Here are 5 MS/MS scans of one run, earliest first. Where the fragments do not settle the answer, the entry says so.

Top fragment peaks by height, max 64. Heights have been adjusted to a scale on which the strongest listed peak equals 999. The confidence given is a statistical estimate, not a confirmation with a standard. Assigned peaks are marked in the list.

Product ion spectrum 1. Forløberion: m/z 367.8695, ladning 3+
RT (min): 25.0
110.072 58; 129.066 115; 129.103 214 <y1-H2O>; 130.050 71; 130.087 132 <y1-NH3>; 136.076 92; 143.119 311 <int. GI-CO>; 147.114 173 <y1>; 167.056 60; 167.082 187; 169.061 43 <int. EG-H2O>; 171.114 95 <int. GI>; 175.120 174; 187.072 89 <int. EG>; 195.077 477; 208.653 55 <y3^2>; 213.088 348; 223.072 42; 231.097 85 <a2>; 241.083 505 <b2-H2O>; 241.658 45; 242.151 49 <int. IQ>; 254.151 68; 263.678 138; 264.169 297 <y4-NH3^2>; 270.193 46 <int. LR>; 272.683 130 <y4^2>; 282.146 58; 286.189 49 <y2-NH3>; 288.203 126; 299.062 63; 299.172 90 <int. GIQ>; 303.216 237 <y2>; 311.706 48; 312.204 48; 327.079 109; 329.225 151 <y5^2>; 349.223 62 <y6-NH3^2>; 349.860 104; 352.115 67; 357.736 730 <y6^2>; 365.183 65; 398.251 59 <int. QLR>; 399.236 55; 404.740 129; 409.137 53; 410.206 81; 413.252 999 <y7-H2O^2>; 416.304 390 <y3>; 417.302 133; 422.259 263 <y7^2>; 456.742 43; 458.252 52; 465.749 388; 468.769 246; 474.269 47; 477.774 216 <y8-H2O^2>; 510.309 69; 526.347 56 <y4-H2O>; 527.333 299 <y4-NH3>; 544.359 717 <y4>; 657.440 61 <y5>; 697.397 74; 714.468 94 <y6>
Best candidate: EEEGIQLRK (0.50); else EEEGLQLRK (0.50)
The I/L forms fit the peaks equally well.
Observed mass: 1100.587 Da

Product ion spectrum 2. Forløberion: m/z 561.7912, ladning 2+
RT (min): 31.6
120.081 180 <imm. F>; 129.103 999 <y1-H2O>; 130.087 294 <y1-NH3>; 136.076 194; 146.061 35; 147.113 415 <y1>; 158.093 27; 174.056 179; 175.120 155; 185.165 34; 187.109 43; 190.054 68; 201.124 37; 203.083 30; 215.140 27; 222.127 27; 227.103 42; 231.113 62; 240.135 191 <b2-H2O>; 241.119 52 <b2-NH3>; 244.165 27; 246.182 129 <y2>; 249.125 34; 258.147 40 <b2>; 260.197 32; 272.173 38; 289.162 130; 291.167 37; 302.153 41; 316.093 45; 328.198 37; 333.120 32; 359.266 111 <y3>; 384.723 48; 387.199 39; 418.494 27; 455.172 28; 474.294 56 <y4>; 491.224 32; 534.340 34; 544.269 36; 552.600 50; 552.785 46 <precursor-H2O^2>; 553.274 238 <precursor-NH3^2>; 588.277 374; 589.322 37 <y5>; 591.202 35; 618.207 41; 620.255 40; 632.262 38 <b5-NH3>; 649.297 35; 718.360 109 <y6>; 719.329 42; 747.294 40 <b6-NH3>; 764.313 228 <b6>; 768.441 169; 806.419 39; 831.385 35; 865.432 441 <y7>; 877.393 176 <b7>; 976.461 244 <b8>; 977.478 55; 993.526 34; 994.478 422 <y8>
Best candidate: KEFEDDLVK (0.99)
Modifications: none | Calculated mass: 1121.5605 Da | Backbone bonds with an ion: 8 of 8 | Observed mass: 1121.568 Da

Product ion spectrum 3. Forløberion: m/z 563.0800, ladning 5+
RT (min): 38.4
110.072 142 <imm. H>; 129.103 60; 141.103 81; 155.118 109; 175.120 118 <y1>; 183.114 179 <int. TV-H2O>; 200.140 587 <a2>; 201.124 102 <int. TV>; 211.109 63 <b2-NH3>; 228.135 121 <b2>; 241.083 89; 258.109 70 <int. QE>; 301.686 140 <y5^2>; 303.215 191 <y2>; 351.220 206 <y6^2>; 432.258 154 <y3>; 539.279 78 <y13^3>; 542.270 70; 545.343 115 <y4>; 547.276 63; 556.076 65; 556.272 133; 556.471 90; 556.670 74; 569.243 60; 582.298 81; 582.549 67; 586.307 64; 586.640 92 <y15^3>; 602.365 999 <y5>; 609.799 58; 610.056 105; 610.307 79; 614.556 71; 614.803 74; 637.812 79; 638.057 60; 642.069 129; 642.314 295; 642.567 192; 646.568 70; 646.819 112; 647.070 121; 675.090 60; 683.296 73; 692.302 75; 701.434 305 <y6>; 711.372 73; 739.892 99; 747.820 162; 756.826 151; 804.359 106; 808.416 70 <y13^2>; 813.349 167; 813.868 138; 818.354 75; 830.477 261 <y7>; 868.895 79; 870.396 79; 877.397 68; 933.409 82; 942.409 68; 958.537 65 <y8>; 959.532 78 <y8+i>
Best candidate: NLEEGHSSTVAAHYN[Deamidated]ELQEVGLEKR (0.60); else NLEEGHSSTVAAHYNELQ[Deamidated]EVGLEKR (0.35)
Positional isomers that this scan does not fully resolve.
Observed mass: 2810.364 Da

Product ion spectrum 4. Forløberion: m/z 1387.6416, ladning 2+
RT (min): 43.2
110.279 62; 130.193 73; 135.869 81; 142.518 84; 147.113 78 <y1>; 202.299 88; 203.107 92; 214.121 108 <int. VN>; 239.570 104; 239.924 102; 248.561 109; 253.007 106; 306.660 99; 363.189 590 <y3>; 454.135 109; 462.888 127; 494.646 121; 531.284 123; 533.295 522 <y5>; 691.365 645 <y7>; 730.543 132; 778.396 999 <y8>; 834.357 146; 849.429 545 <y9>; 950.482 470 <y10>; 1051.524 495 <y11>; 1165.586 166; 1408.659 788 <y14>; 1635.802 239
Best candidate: ASVNSETESSFNINENTTASGTGLSEK (0.90)
Modifications: none | Calculated mass: 2773.2526 Da | Backbone bonds with an ion: 9 of 26 | Observed mass: 2773.269 Da

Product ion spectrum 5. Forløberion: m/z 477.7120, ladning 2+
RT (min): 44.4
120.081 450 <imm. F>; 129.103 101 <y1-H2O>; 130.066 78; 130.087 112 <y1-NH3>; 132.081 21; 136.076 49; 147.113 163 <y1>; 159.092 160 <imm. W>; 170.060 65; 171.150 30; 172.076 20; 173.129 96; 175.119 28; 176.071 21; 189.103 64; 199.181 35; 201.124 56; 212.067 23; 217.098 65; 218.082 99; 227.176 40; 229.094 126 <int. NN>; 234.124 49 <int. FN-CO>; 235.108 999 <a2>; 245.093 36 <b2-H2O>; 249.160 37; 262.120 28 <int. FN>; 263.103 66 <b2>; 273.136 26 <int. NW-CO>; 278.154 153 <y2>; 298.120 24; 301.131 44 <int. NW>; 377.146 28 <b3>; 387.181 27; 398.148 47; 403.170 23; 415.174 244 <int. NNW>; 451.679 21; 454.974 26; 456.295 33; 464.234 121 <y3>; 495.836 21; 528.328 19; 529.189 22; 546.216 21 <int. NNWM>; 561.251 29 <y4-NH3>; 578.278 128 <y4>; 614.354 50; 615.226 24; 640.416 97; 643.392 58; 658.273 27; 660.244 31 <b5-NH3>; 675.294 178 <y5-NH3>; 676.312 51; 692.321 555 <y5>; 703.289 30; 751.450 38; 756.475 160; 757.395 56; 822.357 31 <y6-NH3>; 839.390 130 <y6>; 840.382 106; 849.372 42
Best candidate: N[Deamidated]FNNWMK (0.99)
Modifications: deamidation on N1 | Calculated mass: 953.4065 Da | Backbone bonds with an ion: 6 of 6 | Observed mass: 953.409 Da

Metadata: Sample: Homo sapiens. The digestion used trypsin. Fragmentation = HCD.